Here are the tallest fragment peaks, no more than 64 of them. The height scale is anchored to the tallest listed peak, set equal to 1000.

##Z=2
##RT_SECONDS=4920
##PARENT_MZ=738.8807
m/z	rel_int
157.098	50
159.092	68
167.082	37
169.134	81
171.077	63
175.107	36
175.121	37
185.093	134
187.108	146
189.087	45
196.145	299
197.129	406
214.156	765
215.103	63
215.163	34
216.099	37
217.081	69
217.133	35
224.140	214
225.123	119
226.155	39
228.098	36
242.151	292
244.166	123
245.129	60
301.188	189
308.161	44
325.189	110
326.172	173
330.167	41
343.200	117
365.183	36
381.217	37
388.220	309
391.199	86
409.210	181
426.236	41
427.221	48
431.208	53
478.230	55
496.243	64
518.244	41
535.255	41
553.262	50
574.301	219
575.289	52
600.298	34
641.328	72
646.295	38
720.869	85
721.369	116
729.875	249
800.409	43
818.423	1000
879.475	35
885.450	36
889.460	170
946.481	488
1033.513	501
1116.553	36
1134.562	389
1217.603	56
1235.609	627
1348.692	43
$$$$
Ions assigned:
| m/z | ion |
|---|---|
| 244.166 | y2 |
| 301.188 | y3 |
| 388.220 | y4 |
| 574.301 | y5 |
| 721.369 | y6 |
| 818.423 | y7 |
| 889.460 | y8 |
| 946.481 | y9 |
| 1033.513 | y10 |
| 1134.562 | y11 |
| 1235.609 | y12 |
| 1348.692 | y13 |
| 242.151 | b2 |
| 343.200 | b3 |
| 226.155 | y2-H2O |
| 800.409 | y7-H2O |
| 1116.553 | y11-H2O |
| 1217.603 | y12-H2O |
| 224.140 | b2-H2O |
| 225.123 | b2-NH3 |
| 325.189 | b3-H2O |
| 326.172 | b3-NH3 |
| 426.236 | b4-H2O |
| 427.221 | b4-NH3 |
| 641.328 | b7-H2O |
| 885.450 | b9-H2O |
| 214.156 | a2 |
| 729.875 | precursor-H2O^2+ |
| 171.077 | internal TS-H2O |
| 189.087 | internal TS |
| 216.099 | internal SGA |
| 217.133 | internal PF-CO |
| 245.129 | internal PF |
| 431.208 | internal PFW |
| 518.244 | internal PFWS |
| 159.092 | imm(W) |
First choice: QLTTSGAPFWSGPK 99%
Modified residues: none; Backbone bonds with an ion: 12 of 13; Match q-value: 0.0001; Protein match: E1 ubiquitin-activating enzyme (A0A8R2AJ07); Organism: Bombyx mori; Measured neutral mass: 1475.747 Da

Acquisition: The sample analysed here came from Bombyx mori. Sample details: material: whole animal; time: pupa, day 3 post-pupation; stage: pupa. The enzyme used for digestion was trypsin. The mass spectrometer used was Orbitrap Exploris 480, with HCD as the fragmentation method.